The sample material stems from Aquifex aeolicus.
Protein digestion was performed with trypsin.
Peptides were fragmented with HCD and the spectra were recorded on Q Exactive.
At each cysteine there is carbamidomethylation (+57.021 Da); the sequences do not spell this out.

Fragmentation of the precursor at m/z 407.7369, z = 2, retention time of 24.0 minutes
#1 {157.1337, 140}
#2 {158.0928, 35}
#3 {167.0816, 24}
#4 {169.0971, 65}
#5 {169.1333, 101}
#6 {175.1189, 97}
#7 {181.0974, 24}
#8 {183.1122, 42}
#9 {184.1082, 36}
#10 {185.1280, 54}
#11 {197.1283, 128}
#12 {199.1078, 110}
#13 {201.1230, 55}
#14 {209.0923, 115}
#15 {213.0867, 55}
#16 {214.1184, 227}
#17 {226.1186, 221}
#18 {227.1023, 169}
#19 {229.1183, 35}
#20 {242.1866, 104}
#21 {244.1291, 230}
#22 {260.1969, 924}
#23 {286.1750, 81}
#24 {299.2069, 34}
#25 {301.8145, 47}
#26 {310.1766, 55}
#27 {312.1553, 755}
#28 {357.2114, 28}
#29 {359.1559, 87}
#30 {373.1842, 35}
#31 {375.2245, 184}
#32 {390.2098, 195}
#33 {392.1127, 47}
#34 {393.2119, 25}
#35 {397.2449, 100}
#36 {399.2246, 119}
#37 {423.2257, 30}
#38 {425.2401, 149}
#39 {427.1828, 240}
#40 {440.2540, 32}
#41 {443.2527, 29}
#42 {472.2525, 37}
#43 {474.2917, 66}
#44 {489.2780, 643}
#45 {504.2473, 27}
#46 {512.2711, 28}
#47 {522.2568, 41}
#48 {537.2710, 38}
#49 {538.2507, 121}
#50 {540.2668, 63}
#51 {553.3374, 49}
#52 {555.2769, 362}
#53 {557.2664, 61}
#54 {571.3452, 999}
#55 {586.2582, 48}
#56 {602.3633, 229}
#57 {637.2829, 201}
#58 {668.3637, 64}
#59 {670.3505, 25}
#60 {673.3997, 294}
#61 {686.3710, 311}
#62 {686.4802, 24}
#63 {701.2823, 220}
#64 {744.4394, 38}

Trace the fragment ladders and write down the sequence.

The precursor appears at m/z 407.7369 with charge 2+; its neutral mass is 813.459 Da.

Starting from water plus a proton (19.018), the y series reads from the C-terminus:
y2 260.1969: +241.1791 = maybe K + L/I; order not shown
y3 375.2245: +115.0276 = D
y4 474.2917: +99.0672 = V
y5 571.3452: +97.0535 = P
y6 686.3710: +115.0258 = D
From the end of the y ladder to the whole peptide (MH+): 128.10 = K

b ladder as read from the N-terminus, with a proton (1.007) as the base:
b2 244.1291: +243.1218 = maybe D + K, or R + S; order not shown
b4 440.2540: +196.1249 = maybe P + V; order not shown
b5 555.2769: +115.0229 = D
b6 668.3637: +113.0868 = L/I
From the last b ion to the whole peptide (MH+, less water): 128.09 = K

It matches KDPVDLK, which is 813.460 Da by calculation. Caveat: nothing in these steps tells L from I.

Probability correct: 0.99
Fragment annotation: y2 +LK 260.1969 | y3 +D 375.2245 | y4 +V 474.2917 | y5 +P 571.3452 | y5^2 286.1750 | y6 +D 686.3710 | b2 +KD 244.1291 | b4 +PV 440.2540 | b5 +D 555.2769 | b6 +L 668.3637 | y2-H2O 242.1866 | y3-H2O 357.2114 | y5-H2O 553.3374 | b2-H2O 226.1186 | b2-NH3 227.1023 | b4-NH3 423.2257 | b5-H2O 537.2710 | b5-NH3 538.2507 | precursor-NH3^2 399.2246 | PV-CO internal 169.1333 | PV internal 197.1283 | DL-CO internal 201.1230 | DP internal 213.0867 | DL internal 229.1183 | DPV internal 312.1553 | PVDL internal 425.2401 | DPVD internal 427.1828
Likely interfering peptide: AAAIVTNR, 2+, precursor 408.24. Ions: y1 175.1189 | b3 214.1184 | y3 390.2098 | y4 489.2780 | y5 602.3633 | y6 673.3997 | y7 744.4394